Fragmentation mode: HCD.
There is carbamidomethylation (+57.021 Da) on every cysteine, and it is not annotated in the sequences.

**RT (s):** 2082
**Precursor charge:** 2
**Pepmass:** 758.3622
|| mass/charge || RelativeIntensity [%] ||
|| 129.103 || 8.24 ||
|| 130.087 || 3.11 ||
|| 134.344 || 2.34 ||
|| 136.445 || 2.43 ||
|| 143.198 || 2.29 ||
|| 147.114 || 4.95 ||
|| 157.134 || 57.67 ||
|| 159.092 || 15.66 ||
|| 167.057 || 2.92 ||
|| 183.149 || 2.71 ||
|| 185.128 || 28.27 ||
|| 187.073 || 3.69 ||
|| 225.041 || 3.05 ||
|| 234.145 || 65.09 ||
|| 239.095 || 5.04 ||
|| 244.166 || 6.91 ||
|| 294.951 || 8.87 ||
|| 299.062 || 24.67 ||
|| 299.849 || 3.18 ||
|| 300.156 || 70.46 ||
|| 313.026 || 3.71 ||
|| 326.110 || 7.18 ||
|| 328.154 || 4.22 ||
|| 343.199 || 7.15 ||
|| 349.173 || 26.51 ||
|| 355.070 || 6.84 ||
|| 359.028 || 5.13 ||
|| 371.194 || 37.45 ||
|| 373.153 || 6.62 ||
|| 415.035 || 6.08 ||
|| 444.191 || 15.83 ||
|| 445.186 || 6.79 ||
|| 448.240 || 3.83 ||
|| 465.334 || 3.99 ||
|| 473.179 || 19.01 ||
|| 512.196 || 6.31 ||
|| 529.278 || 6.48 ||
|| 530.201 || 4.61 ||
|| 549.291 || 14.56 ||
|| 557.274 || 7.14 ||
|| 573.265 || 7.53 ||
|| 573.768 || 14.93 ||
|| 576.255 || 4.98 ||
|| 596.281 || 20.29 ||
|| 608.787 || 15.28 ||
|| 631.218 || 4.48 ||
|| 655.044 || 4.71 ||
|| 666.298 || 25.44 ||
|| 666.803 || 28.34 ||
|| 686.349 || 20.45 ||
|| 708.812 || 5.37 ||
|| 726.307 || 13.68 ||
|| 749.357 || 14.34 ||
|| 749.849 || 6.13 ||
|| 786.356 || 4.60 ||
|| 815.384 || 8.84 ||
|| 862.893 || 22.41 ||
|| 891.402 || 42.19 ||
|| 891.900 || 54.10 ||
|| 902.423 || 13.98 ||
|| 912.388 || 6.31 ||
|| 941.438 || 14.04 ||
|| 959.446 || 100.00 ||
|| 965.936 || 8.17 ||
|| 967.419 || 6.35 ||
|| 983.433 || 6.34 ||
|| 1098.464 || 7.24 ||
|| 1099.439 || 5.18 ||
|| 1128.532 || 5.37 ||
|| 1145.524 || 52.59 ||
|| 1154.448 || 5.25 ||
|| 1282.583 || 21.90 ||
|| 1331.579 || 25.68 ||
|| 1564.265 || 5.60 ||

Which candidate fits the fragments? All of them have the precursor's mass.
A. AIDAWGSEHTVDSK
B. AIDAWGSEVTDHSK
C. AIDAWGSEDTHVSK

Selected: A, AIDAWGSEHTVDSK.

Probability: 99%
Annotation: [(147.114, "y1"), (234.145, "y2"), (349.173, "y3"), (448.240, "y4"), (549.291, "y5"), (686.349, "y6"), (815.384, "y7"), (902.423, "y8"), (959.446, "y9"), (1145.524, "y10"), (573.265, "y10++"), (608.787, "y11++"), (1331.579, "y12"), (666.298, "y12++"), (185.128, "b2"), (300.156, "b3"), (371.194, "b4"), (557.274, "b5"), (967.419, "b9"), (1282.583, "b12"), (129.103, "y1-H2O"), (130.087, "y1-NH3"), (941.438, "y9-H2O"), (596.281, "b6-H2O"), (157.134, "a2"), (343.199, "a4"), (529.278, "a5"), (749.357, "precursor-H2O++"), (749.849, "precursor-NH3++"), (187.073, "int(DA)"), (373.153, "int(DAW)"), (159.092, "imm W"), (666.803, "y12++ 13C")]